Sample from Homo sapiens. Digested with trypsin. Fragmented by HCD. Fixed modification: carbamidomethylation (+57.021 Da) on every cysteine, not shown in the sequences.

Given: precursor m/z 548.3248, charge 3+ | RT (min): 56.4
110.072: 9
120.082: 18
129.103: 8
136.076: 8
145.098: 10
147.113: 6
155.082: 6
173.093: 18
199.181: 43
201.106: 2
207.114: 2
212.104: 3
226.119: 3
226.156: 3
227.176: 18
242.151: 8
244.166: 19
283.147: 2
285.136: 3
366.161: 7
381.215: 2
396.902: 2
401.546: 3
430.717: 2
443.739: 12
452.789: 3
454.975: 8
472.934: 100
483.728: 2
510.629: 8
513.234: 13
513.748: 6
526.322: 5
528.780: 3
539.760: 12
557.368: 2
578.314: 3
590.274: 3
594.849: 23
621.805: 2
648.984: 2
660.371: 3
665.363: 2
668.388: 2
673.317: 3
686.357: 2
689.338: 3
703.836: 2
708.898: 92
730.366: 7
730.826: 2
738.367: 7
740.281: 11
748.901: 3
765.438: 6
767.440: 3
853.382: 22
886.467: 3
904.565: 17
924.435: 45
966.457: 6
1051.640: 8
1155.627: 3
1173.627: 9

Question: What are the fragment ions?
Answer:
* 147.113 = y1 +K
* 244.166 = y2 +P
* 557.368 = y5 +LTV
* 904.565 = y8 +PLH
* 452.789 = y8++
* 1051.640 = y9 +F
* 526.322 = y9++
* 594.849 = y10++ +H
* 660.371 = y11++ +M
* 708.898 = y12++ +P
* 472.934 = y12+++
* 765.438 = y13++ +L
* 510.629 = y13+++
* 227.176 = b2 +IL
* 129.103 = y1-H2O
* 226.156 = y2-H2O
* 199.181 = a2
* 285.136 = int HF
* 366.161 = int PMH
* 513.234 = int PMHF
* 110.072 = immonium H
* 120.082 = immonium F

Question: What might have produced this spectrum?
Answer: ILPMHFPLHLTVPK
Certainty: very strong
Alternative assignments: nothing close